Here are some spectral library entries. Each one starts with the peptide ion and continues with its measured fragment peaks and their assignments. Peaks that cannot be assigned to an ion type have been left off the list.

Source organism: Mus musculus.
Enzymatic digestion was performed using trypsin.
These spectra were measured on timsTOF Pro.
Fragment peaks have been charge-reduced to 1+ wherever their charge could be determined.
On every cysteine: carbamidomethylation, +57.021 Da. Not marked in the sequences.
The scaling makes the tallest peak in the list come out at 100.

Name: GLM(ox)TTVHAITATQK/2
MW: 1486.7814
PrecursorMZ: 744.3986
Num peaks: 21
376.217 2 y3
447.254 2 y4
502.230 2 b5-H2O
601.299 2 b6-H2O
661.386 3 y6
732.423 5 y7
756.369 3 b7
827.405 3 b8
869.482 11 y8
940.489 2 b9
968.549 5 y9
1041.537 2 b10
1069.597 4 y10
1112.575 2 b11
1152.624 2 y11-H2O
1170.644 5 y11
1195.611 2 b12-H2O
1213.625 3 b12
1299.663 2 y12-H2O
1317.680 7 y12
1487.783 100 precursor
Conf.: 0.99

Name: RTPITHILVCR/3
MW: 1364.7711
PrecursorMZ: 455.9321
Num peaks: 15
318.122 7 y2-NH3
417.193 8 y3-NH3
434.217 12 y3
440.298 11 a4
463.298 4 internal-HILV
468.290 12 b4
541.344 24 a5
547.300 100 y4
551.328 30 b5-H2O
569.339 52 b5
660.384 63 y5
678.402 17 a6
706.398 32 b6
797.439 12 y6
1108.624 5 y9
Conf.: 0.99